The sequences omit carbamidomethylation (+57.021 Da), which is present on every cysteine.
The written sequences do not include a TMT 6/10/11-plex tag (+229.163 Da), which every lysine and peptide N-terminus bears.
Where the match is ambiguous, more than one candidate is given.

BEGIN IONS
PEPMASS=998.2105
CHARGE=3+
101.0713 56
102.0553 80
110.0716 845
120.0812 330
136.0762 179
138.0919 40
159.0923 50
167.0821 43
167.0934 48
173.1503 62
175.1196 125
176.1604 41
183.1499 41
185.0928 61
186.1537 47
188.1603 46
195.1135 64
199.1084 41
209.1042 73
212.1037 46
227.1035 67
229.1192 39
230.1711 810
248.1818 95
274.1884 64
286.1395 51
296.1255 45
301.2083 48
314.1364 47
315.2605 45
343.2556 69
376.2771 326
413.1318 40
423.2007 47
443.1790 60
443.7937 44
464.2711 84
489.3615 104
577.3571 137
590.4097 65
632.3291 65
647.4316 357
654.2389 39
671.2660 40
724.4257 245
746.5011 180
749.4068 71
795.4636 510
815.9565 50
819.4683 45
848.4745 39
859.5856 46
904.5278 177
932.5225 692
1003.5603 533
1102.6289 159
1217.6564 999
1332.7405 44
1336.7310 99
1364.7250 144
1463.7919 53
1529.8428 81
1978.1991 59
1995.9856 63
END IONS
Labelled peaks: 376.2771: y1 +K; 489.3615: y2 +L; 590.4097: y3 +T; 647.4316: y4 +G; 746.5011: y5 +V; 859.5856: y6 +L; 1529.8428: y12; 301.2083: b1 +A; 464.2711: b2 +Y; 577.3571: b3 +L; 724.4257: b4 +F; 795.4636: b5 +A; 932.5225: b6 +H; 1003.5603: b7 +A; 1102.6289: b8 +V; 1217.6564: b9 +D; 1364.7250: b10 +F; 1463.7919: b11 +V; 904.5278: a6; 1336.7310: a10; 167.0821: internal PS-H2O; 185.0928: internal PS; 209.1042: internal AH; 286.1395: internal AVD; 296.1255: internal PSE-H2O; 314.1364: internal PSE; 423.2007: internal HAVD; 443.1790: internal PSEE; 671.2660: internal PSEENN; 102.0553: imm E; 110.0716: imm H; 120.0812: imm F; 136.0762: imm Y; 230.1711: tag ion
Proposed sequence: AYLFAHAVDFVPSEENNLVGTLK, near certain
Modifications: only the fixed ones
Precursor mass error: -0.5 ppm
Explained intensity: 82%
Cleavages seen: 17 of 22
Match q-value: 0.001
Protein match: Pre-rRNA-processing protein TSR1 homolog (TSR1, Q2NL82)
Location: 251-273
Protein's organism: Homo sapiens
Precursor neutral mass: 2991.610 Da

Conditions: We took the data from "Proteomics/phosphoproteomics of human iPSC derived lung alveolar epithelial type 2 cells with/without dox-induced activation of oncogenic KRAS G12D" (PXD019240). The sample was prepared from Homo sapiens. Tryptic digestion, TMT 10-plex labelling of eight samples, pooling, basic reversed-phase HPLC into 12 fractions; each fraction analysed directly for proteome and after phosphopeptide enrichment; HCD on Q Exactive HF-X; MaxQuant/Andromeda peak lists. The sample: strain: iPSC line with NKX2-1 GFP and SFTPC tdTomato reporters; material: iPSC-derived alveolar epithelial type 2 cells; genotype: doxycycline-inducible KRAS G12D in AAVS1; extract: whole proteome; tmt mix: doxycycline vs vehicle. Digestion was done with trypsin. Data were collected on Q Exactive HF-X. Fragments with a clear isotope pattern were recalculated as singly charged ions.